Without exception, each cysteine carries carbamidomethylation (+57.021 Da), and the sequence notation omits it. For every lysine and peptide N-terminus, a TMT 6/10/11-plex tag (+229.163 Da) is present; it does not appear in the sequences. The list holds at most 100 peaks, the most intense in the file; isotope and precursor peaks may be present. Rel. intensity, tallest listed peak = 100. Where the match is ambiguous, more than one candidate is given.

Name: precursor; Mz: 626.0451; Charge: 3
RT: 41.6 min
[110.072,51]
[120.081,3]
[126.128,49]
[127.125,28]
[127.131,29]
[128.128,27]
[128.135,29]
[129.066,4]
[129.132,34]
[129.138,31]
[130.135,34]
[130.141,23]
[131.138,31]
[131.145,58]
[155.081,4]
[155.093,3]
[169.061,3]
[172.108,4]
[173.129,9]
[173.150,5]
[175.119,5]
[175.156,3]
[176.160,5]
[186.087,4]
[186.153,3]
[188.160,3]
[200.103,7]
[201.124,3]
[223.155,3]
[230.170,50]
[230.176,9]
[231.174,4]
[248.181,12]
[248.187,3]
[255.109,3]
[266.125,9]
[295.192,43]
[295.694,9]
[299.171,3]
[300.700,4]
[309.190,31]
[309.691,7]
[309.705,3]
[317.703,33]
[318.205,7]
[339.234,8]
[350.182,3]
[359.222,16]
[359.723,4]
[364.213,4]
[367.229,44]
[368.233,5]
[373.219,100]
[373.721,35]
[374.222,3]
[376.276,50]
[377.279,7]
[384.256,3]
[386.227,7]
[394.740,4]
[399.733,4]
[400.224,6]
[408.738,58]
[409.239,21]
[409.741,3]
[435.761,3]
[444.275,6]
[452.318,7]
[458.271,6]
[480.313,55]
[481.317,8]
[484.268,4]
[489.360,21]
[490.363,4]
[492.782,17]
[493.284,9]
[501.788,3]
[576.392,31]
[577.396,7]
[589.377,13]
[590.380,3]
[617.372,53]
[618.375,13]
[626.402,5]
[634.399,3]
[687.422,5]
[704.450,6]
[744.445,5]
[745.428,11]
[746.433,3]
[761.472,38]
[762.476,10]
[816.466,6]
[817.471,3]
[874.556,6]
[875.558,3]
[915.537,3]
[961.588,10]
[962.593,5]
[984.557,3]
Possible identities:
1. HLHQAVSIGQSLK 99%
PTMs: only the fixed ones
Formula: C78[13C]8H144N22[15N]2O22
Calculated monoisotopic mass: 1875.1096 Da
Share of listed intensity explained: 85%
Bonds covered: 12 of 12
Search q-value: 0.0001
From protein: Dystonin (DST, Q03001)
Protein positions: 5557-5569
Species: Homo sapiens
Precursor neutral mass: 1875.113 Da
Order not fixed by the main ion series: none
Peak assignments: H immonium at 110.072 | reporter ion at 126.128 | reporter ion at 127.125 | reporter ion at 127.131 | reporter ion at 128.128 | reporter ion at 128.135 | reporter ion at 129.132 | reporter ion at 129.138 | reporter ion at 130.135 | reporter ion at 130.141 | reporter ion at 131.138 | reporter ion at 131.145 | internal QA-CO at 172.108 | internal SI-CO at 173.129 | internal GQ at 186.087 | internal QA at 200.103 | internal SI at 201.124 | intact tag at 230.170 | intact tag isotope at 231.174 | internal HQ at 266.125 | internal QAV at 299.171 | b3 2+ at 309.190 | b3 2+ isotope at 309.691 | a1 at 339.234 | b4-H2O 2+ at 364.213 | b1 at 367.229 | b1 isotope at 368.233 | b4 2+ at 373.219 | b4 2+ isotope at 373.721 | b4 2+ 2nd isotope at 374.222 | y1 at 376.276 | y1 isotope at 377.279 | b5-H2O 2+ at 399.733 | b5-NH3 2+ at 400.224 | b5 2+ at 408.738 | b5 2+ isotope at 409.239 | b5 2+ 2nd isotope at 409.741 | a2 at 452.318 | b6 2+ at 458.271 | b2 at 480.313 | b2 isotope at 481.317 | y2 at 489.360 | y2 isotope at 490.363 | b7-H2O 2+ at 492.782 | b7-H2O 2+ isotope at 493.284 | b7 2+ at 501.788 | y3 at 576.392 | y3 isotope at 577.396 | a3 at 589.377 | a3 isotope at 590.380 | b3 at 617.372 | b3 isotope at 618.375 | y4-NH3 at 687.422 | y4 at 704.450 | y5-NH3 at 744.445 | b4 at 745.428 | b4 isotope at 746.433 | y5 at 761.472 | y5 isotope at 762.476 | b5 at 816.466 | b5 isotope at 817.471 | y6 at 874.556 | y6 isotope at 875.558 | b6 at 915.537 | y7 at 961.588 | y7 isotope at 962.593 | b7-H2O at 984.557

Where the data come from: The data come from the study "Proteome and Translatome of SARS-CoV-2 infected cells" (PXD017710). Organism of origin: Homo sapiens. Sample conditions: run type: fraction series; material: cells; fraction: 8. The proteins were cleaved with trypsin. Spectra were recorded on Q Exactive HF using HCD fragmentation.